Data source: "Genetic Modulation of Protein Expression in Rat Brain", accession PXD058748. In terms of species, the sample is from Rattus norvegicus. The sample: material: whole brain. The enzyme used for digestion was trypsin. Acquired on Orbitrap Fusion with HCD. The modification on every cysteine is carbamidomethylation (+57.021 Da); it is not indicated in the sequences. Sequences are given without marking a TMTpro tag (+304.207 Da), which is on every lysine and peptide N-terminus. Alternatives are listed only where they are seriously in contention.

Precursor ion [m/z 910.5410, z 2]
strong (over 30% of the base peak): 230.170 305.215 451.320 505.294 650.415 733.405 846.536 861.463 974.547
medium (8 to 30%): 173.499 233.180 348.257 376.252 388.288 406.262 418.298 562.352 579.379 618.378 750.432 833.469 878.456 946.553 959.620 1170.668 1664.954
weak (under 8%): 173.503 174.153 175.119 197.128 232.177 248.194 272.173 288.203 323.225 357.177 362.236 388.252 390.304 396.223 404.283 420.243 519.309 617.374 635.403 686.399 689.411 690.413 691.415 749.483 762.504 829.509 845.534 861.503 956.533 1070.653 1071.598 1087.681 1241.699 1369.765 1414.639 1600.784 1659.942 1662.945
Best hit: AELDQLPVAQK
Match probability: 0.99
Modifications: only the fixed ones
Elemental formula: C69[13C]14H140N16[15N]4O24
Calculated monoisotopic mass: 1819.0700 Da
Error: -1.4 ppm
Intensity explained: 72%
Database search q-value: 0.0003
Species: Rattus norvegicus
Measured neutral mass: 1819.067 Da
Peak identities:
  197.128 int. PV
  305.215 tag ion
  348.257 a1
  357.177 int. LDQ
  376.252 b1
  396.223 int. PVAQ
  451.320 y1
  505.294 b2
  562.352 y2-17
  579.379 y2
  618.378 b3
  650.415 y3
  733.405 b4
  749.483 y4
  829.509 y5-17
  833.469 a5
  846.536 y5
  861.463 b5
  946.553 a6
  956.533 b6-18
  959.620 y6
  974.547 b6
  1070.653 y7-17
  1071.598 b7
  1087.681 y7
  1170.668 b8
  1241.699 b9
  1369.765 b10